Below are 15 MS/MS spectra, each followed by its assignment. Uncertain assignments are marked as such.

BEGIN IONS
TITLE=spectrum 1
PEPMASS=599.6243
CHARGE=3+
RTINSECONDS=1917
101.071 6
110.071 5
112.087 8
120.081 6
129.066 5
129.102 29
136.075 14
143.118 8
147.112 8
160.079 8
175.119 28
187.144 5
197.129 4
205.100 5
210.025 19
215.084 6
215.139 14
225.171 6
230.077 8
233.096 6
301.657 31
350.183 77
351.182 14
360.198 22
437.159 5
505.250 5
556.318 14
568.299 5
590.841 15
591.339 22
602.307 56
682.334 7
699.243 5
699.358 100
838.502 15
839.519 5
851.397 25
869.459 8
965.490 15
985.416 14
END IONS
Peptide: NDN[+0.9840]GKPDSVGLPPC[+57.0215]AVR
Match probability: 85%
Peak labels: 175.119 y1, 505.250 y4, 602.307 y5, 301.657 y5 2+, 699.358 y6, 350.183 y6 2+, 869.459 y8, 230.077 b2, 985.416 b10, 682.334 y6-NH3, 112.087 imm. R-NH3

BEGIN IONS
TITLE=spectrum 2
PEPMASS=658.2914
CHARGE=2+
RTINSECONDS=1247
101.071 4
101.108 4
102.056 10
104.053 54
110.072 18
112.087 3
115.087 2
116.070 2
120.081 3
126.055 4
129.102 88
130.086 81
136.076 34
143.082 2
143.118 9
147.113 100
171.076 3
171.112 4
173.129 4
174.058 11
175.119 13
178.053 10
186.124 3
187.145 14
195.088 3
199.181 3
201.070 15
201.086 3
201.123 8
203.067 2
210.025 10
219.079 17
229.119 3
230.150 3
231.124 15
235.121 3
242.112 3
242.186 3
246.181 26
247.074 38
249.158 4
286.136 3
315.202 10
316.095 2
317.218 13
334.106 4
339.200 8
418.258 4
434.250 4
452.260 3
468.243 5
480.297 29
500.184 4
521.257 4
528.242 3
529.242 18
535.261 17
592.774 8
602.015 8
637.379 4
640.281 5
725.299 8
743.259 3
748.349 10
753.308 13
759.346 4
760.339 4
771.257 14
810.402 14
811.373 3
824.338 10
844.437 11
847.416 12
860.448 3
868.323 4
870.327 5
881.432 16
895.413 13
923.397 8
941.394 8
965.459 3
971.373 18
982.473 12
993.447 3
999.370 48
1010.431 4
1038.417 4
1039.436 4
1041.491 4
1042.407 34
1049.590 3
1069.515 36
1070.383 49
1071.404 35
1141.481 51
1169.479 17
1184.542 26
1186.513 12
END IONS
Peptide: MDSTANEVEAVK + a sodium ion in place of a proton (+21.982 Da) (site open)
Match probability: 90%
Peak labels: 147.113 y1, 246.181 y2, 317.218 y3, 810.402 y7, 881.432 y8, 982.473 y9, 1069.515 y10, 535.261 y10 2+, 1184.542 y11, 592.774 y11 2+, 247.074 b2, 334.106 b3, 771.257 b7, 870.327 b8, 999.370 b9, 1169.479 b11, 129.102 y1-H2O, 130.086 y1-NH3, 965.459 y9-NH3, 316.095 b3-H2O, 219.079 a2, 743.259 a7, 971.373 a9, 1141.481 a11, 143.118 internal AV-CO, 171.112 internal AV, 201.086 internal EA, 201.123 internal VE-CO, 203.067 internal DS, 229.119 internal VE, 101.108 imm. K, 102.056 imm. E, 104.053 imm. M

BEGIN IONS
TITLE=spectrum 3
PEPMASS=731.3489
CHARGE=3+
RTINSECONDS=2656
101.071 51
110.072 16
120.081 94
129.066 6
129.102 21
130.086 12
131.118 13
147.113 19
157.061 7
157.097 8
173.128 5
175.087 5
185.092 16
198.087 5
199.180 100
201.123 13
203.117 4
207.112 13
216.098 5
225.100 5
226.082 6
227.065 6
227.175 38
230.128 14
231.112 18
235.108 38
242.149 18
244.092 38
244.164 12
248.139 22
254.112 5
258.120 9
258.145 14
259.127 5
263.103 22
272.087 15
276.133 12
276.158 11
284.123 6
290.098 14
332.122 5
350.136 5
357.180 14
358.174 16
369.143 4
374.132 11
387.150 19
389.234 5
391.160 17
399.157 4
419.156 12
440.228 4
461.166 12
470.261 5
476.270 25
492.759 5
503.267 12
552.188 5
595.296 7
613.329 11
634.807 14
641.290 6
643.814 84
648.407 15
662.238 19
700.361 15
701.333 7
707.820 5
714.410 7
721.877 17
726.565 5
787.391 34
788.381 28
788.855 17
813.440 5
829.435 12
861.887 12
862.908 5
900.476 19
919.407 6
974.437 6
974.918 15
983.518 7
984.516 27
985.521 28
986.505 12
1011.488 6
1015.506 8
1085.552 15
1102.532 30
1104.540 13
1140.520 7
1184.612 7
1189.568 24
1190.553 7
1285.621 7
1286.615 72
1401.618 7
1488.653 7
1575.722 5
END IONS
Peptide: ILQDFSSDPSSN[+0.9840]LSSHSLEK
Match probability: 99%
Peak labels: 147.113 y1, 276.158 y2, 389.234 y3, 476.270 y4, 613.329 y5, 700.361 y6, 787.391 y7, 900.476 y8, 1015.506 y9, 1102.532 y10, 1189.568 y11, 595.296 y11 2+, 1286.615 y12, 643.814 y12 2+, 701.333 y13 2+, 1575.722 y15, 861.887 y16 2+, 919.407 y17 2+, 227.175 b2, 470.261 b4, 129.102 y1-H2O, 130.086 y1-NH3, 258.145 y2-H2O, 259.127 y2-NH3, 230.128 y4-NH3 2+, 634.807 y12-H2O 2+, 974.437 y18-H2O 2+, 974.918 y18-NH3 2+, 199.180 a2, 157.097 internal PS-CO, 173.128 internal LS-CO, 185.092 internal PS, 201.123 internal LS, 207.112 internal FS-CO, 216.098 internal QD-CO, 225.100 internal SH, 235.108 internal FS, 242.149 internal LQ, 244.092 internal QD, 263.103 internal DF, 272.087 internal SSD-H2O, 290.098 internal SSD, 332.122 internal DFS-H2O, 350.136 internal DFS, 387.150 internal SSDP, 391.160 internal QDF, 101.071 imm. Q, 110.072 imm. H, 120.081 imm. F

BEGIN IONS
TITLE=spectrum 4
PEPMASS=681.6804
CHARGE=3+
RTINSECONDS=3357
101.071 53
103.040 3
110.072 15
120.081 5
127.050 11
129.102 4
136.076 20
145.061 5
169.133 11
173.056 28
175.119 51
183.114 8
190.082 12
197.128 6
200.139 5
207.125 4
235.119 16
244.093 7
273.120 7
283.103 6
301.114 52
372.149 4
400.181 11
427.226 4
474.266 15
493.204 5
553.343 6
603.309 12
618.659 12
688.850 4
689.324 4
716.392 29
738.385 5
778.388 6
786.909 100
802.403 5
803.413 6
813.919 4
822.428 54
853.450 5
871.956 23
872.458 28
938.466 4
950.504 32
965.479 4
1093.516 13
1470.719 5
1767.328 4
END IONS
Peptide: not identified

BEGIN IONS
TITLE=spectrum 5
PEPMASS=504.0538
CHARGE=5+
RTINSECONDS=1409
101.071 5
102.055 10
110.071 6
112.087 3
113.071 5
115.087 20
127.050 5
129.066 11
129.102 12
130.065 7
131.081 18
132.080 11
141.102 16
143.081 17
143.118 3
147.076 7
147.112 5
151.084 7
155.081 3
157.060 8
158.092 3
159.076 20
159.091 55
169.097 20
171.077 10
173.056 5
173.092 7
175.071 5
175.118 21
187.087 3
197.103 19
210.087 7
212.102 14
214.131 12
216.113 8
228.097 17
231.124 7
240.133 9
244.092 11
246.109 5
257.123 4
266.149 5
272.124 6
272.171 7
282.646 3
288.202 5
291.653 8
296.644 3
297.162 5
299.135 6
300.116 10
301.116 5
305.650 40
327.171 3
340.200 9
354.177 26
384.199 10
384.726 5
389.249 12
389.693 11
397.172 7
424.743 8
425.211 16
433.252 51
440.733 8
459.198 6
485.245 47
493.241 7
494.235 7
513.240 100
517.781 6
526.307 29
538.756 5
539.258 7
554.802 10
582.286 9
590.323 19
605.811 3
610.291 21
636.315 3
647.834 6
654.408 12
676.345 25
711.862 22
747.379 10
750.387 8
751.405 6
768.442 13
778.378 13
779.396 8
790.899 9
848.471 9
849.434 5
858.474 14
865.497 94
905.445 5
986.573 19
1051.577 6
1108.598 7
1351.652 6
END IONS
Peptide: GRP[+15.9949]GEPPAASSAAGDAGWPNKHTLR
Match probability: 75%
Peak labels: 175.118 y1, 288.202 y2, 389.249 y3, 526.307 y4, 654.408 y5, 768.442 y6, 384.726 y6 2+, 865.497 y7, 433.252 y7 2+, 1051.577 y8, 1108.598 y9, 554.802 y9 2+, 590.323 y10 2+, 647.834 y11 2+, 676.345 y12 2+, 711.862 y13 2+, 747.379 y14 2+, 790.899 y15 2+, 905.445 y18 2+, 636.315 y19 3+, 214.131 b2, 384.199 b4, 513.240 b5, 257.123 b5 2+, 610.291 b6, 305.650 b6 2+, 354.177 b7 2+, 778.378 b8, 389.693 b8 2+, 425.211 b9 2+, 158.092 y1-NH3, 848.471 y7-NH3, 424.743 y7-NH3 2+, 517.781 y8-NH3 2+, 197.103 b2-NH3, 296.644 b6-H2O 2+, 538.756 b12-H2O 2+, 539.258 b12-NH3 2+, 485.245 a5, 750.387 a8, 101.071 internal AG-CO, 115.087 internal AA-CO, 129.066 internal AG, 131.081 internal AS-CO, 141.102 internal PA-CO, 143.081 internal AA, 147.076 internal SS-CO, 157.060 internal SS-H2O, 159.076 internal AS, 169.097 internal PA, 171.077 internal P[+15.9949]G, 173.056 internal GD, 175.071 internal SS, 212.102 internal PN, 228.097 internal ASS-H2O, 240.133 internal PAA, 244.092 internal AGD, 246.109 internal ASS, 266.149 internal PPA, 300.116 internal P[+15.9949]GE, 301.116 internal GDAG, 340.200 internal PNK, 397.172 internal P[+15.9949]GEP, 102.055 imm. E, 110.071 imm. H, 112.087 imm. R-NH3, 159.091 imm. W

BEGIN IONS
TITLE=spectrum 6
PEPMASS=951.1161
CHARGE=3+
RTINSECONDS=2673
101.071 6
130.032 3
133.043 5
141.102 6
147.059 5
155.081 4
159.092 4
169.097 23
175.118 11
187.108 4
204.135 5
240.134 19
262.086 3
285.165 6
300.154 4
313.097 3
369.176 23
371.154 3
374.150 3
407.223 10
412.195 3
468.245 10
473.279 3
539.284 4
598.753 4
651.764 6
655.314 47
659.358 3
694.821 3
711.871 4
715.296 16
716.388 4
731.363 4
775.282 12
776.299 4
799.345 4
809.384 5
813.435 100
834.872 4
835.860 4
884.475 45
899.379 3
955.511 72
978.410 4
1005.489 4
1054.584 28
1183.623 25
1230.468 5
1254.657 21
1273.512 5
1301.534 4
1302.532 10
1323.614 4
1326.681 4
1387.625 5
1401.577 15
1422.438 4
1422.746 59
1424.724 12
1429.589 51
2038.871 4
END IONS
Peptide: GARPSGEPGC[+71.0371]SC[+57.0215]AQPAAEVAAPGWAQVR
Match probability: 70%
Peak labels: 175.118 y1, 473.279 y4, 659.358 y5, 716.388 y6, 813.435 y7, 407.223 y7 2+, 884.475 y8, 955.511 y9, 1054.584 y10, 1183.623 y11, 1254.657 y12, 1422.746 y14, 711.871 y14 2+, 285.165 b3, 655.314 b7, 809.384 b9, 1301.534 b13, 1429.589 b14, 715.296 b14 2+, 799.345 b16 2+, 834.872 b17 2+, 899.379 b18 2+, 2038.871 b21, 101.071 a2, 141.102 internal PA-CO, 155.081 internal PG, 169.097 internal PA, 240.134 internal PAA, 262.086 internal C[+71.0371]S, 300.154 internal AEV, 369.176 internal PAAE, 371.154 internal PSGE, 412.195 internal APGW, 468.245 internal PAAEV, 539.284 internal PAAEVA, 133.043 imm. C(cam), 159.092 imm. W

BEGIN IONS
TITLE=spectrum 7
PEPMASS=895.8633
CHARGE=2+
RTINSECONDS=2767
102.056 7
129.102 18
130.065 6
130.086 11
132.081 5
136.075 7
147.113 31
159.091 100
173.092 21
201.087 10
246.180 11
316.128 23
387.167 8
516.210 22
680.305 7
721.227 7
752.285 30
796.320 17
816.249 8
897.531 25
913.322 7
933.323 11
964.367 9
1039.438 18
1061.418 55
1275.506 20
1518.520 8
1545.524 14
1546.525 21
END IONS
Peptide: AEWEVDPDYC[+57.0215]EEVK with a sodium ion in place of a proton (+21.982 Da) (unlocalised)
Match probability: 90%
Peak labels: 147.113 y1, 246.180 y2, 1039.438 y8, 1275.506 y10, 201.087 b2, 387.167 b3, 516.210 b4, 752.285 b6, 964.367 b8, 1545.524 b12, 129.102 y1-H2O, 130.086 y1-NH3, 173.092 a2, 316.128 internal EW, 102.056 imm. E, 136.075 imm. Y, 159.091 imm. W, 1546.525 b12 iso1

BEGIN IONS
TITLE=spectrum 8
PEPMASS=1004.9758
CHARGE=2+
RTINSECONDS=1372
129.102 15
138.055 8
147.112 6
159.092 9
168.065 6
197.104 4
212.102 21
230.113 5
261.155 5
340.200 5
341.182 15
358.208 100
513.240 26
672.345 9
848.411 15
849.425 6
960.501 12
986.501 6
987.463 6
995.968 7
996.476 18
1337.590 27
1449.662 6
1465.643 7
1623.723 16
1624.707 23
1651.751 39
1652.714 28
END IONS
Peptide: GRP[+15.9949]GEPPAASSAAGDAGWPNK
Match probability: 35%
Peak labels: 147.112 y1, 261.155 y2, 358.208 y3, 672.345 y6, 513.240 b5, 849.425 b9, 1337.590 b15, 1465.643 b17, 1651.751 b18, 129.102 y1-H2O, 340.200 y3-H2O, 341.182 y3-NH3, 197.104 b2-NH3, 995.968 p-H2O 2+, 996.476 p-NH3 2+, 212.102 internal PN, 230.113 internal AAS, 159.092 imm. W

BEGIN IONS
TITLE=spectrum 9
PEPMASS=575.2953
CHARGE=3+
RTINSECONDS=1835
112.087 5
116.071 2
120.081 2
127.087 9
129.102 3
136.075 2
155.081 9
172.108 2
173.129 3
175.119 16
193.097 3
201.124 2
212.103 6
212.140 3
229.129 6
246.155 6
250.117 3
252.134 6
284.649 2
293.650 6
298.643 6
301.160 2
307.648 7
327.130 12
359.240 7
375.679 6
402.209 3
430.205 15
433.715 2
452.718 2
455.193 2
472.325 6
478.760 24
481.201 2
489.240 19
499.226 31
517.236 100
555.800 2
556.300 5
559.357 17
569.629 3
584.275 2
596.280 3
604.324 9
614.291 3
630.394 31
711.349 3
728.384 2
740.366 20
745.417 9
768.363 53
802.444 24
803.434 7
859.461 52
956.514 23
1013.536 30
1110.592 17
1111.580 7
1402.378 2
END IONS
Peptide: [+57.0215]-RSESPPGPGGDASLLAR
Match probability: 75%
Peak labels: 175.119 y1, 246.155 y2, 359.240 y3, 472.325 y4, 559.357 y5, 630.394 y6, 745.417 y7, 802.444 y8, 859.461 y9, 956.514 y10, 478.760 y10 2+, 1013.536 y11, 1110.592 y12, 555.800 y12 2+, 604.324 y13 2+, 301.160 b2, 430.205 b3, 517.236 b4, 614.291 b5, 307.648 b5 2+, 711.349 b6, 768.363 b7, 229.129 y2-NH3, 728.384 y7-NH3, 499.226 b4-H2O, 250.117 b4-H2O 2+, 596.280 b5-H2O, 298.643 b5-H2O 2+, 375.679 b7-H2O 2+, 452.718 b9-H2O 2+, 402.209 a3, 489.240 a4, 740.366 a7, 127.087 internal PG-CO, 155.081 internal PG, 173.129 internal SL-CO, 201.124 internal SL, 212.103 internal GPG, 252.134 internal PPG, 327.130 internal PGGD, 481.201 internal PGPGGD, 112.087 imm. R-NH3

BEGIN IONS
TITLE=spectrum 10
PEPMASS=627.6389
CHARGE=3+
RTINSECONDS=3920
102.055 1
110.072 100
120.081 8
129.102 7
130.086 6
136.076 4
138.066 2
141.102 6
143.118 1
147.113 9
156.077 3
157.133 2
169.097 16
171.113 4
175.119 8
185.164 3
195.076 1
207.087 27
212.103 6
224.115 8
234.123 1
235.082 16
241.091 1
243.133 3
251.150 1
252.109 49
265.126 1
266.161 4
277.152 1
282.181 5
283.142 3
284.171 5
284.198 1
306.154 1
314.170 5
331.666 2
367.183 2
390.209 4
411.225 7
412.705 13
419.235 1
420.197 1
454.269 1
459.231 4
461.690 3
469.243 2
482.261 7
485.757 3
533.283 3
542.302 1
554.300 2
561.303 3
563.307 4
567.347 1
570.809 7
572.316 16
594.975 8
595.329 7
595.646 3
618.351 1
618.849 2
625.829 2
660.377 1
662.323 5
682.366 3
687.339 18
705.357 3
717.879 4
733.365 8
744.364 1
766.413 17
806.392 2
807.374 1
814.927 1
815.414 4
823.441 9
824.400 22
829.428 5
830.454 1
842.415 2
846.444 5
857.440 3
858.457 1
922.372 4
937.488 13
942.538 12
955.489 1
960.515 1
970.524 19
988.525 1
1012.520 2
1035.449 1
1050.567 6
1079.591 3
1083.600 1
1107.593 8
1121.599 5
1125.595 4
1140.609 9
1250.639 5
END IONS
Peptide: HNPAIEALLHDLS[+79.9663]SQR
Match probability: 95%
Peak labels: 175.119 y1, 390.209 y3, 922.372 y7, 461.690 y7 2+, 1035.449 y8, 815.414 y14 2+, 252.109 b2, 420.197 b4, 533.283 b5, 662.323 b6, 331.666 b6 2+, 733.365 b7, 367.183 b7 2+, 846.444 b8, 459.231 y4-H3PO4, 572.316 y5-H3PO4, 687.339 y6-H3PO4, 824.400 y7-H3PO4, 412.705 y7-H3PO4 2+, 937.488 y8-H3PO4, 469.243 y8-H3PO4 2+, 1050.567 y9-H3PO4, 1121.599 y10-H3PO4, 561.303 y10-H3PO4 2+, 1250.639 y11-H3PO4, 625.829 y11-H3PO4 2+, 682.366 y12-H3PO4 2+, 717.879 y13-H3PO4 2+, 766.413 y14-H3PO4 2+, 806.392 y14-H2O 2+, 823.441 y15-H3PO4 2+, 235.082 b2-NH3, 829.428 b8-NH3, 224.115 a2, 594.975 p-H3PO4 3+, 141.102 internal PA-CO, 169.097 internal PA, 212.103 internal NP, 243.133 internal IE, 251.150 internal LH, 282.181 internal PAI, 314.170 internal AIE, 411.225 internal PAIE, 482.261 internal PAIEA, 102.055 imm. E, 110.072 imm. H

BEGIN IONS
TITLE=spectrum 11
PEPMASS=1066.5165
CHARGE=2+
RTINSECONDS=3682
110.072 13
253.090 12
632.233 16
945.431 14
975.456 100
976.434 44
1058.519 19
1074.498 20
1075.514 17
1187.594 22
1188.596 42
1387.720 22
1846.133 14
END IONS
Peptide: YSHDELSILVPLQQC[+57.0215]C[+57.0215]R[+14.0157]
Match probability: 35%
Peak labels: 975.456 y7, 1187.594 y9, 1387.720 y11, 632.233 b5, 945.431 b8, 1058.519 b9, 110.072 imm. H

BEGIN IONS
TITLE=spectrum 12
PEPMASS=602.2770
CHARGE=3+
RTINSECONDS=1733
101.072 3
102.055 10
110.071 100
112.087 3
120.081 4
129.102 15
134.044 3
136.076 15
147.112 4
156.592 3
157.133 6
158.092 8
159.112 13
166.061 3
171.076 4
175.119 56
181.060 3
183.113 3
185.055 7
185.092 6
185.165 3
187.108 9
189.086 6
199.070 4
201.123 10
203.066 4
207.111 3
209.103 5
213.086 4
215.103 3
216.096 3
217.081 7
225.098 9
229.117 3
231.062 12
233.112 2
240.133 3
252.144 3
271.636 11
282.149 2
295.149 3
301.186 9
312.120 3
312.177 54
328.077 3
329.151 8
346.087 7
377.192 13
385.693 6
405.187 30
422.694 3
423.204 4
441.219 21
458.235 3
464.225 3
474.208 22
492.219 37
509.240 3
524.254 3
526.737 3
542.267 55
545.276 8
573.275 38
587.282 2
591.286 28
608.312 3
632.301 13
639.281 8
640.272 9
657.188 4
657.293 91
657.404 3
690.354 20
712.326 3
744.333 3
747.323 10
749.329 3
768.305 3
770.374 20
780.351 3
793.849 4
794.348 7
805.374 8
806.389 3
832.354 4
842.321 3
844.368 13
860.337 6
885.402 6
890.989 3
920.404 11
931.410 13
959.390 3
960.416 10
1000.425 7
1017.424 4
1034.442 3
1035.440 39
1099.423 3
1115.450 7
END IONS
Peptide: not identified

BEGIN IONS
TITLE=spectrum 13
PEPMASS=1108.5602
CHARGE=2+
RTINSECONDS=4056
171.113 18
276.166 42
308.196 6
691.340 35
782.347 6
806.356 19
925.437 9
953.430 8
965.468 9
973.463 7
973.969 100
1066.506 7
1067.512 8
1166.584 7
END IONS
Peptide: VAVPPLTEEDVLFN[+0.9840]VNSDTR
Match probability: 80%
Alternative assignments: VAVPPLTEEDVLFNVN[+0.9840]SDTR, 5%
Peak labels, assuming the first: 276.166 y2, 691.340 y6, 806.356 y7, 953.430 y8, 1066.506 y9, 925.437 y16 2+, 973.969 y17 2+, 171.113 b2, 965.468 y17-NH3 2+, 308.196 internal PPL, 1067.512 y9 iso1

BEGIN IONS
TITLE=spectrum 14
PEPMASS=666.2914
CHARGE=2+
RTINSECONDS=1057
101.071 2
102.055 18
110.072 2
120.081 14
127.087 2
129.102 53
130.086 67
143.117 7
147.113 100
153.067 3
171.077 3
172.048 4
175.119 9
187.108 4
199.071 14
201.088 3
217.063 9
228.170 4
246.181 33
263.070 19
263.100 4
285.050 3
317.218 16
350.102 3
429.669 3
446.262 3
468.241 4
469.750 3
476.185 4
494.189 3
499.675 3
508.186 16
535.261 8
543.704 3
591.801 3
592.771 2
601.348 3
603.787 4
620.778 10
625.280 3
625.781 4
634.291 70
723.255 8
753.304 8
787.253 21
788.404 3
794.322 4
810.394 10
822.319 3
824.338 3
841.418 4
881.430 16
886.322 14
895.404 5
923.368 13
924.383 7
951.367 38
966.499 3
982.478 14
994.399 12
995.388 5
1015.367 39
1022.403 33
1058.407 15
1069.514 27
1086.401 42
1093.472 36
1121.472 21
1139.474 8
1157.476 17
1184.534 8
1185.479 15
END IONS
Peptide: M[+15.9949]DSTANEVEAVK with a sodium ion in place of a proton (+21.982 Da) (unlocalised)
Match probability: 90%
Peak labels: 147.113 y1, 246.181 y2, 317.218 y3, 446.262 y4, 810.394 y7, 881.430 y8, 982.478 y9, 1069.514 y10, 535.261 y10 2+, 1184.534 y11, 592.771 y11 2+, 263.070 b2, 350.102 b3, 787.253 b7, 886.322 b8, 1015.367 b9, 1086.401 b10, 1185.479 b11, 129.102 y1-H2O, 130.086 y1-NH3, 228.170 y2-H2O, 199.071 b2-CH4SO, 723.255 b7-CH4SO, 822.319 b8-CH4SO, 951.367 b9-CH4SO, 1022.403 b10-CH4SO, 1121.472 b11-CH4SO, 1058.407 a10, 1157.476 a11, 634.291 p-CH4SO 2+, 201.088 internal EA, 494.189 internal NE[+21.9819]VE, 102.055 imm. E

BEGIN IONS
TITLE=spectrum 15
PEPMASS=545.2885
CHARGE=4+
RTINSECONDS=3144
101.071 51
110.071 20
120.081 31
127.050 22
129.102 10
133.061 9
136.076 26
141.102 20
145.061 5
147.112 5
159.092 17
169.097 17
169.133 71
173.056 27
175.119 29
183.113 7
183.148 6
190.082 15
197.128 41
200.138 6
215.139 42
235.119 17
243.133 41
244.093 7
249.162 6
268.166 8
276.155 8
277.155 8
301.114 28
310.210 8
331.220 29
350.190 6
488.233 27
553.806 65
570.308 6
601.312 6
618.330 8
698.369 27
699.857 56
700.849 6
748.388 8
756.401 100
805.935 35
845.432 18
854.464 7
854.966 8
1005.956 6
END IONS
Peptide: GDQVAPVLYQ[+0.9840]PHLEALDRR
Match probability: 98%
Peak labels: 175.119 y1, 331.220 y2, 553.806 y9 2+, 618.330 y10 2+, 699.857 y11 2+, 756.401 y12 2+, 805.935 y13 2+, 854.464 y14 2+, 173.056 b2, 301.114 b3, 145.061 a2, 141.102 internal AP-CO, 169.097 internal AP, 169.133 internal PV-CO, 197.128 internal PV, 215.139 internal LE-CO, 235.119 internal PH, 243.133 internal LE, 244.093 internal DQ, 249.162 internal LY-CO, 268.166 internal VAP, 277.155 internal LY, 310.210 internal PVL, 101.071 imm. Q, 110.071 imm. H, 136.076 imm. Y, 854.966 y14 2+ iso1

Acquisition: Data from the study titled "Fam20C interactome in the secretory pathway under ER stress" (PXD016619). Source species: Homo sapiens. Recorded for this sample: strain: HepG2; material: cells; genotype: FLAG-tagged Fam20C overexpression; extract: anti-FLAG immunoprecipitation, in-gel digest. Digestion enzyme: trypsin. Instrument = Q Exactive; fragmentation = HCD.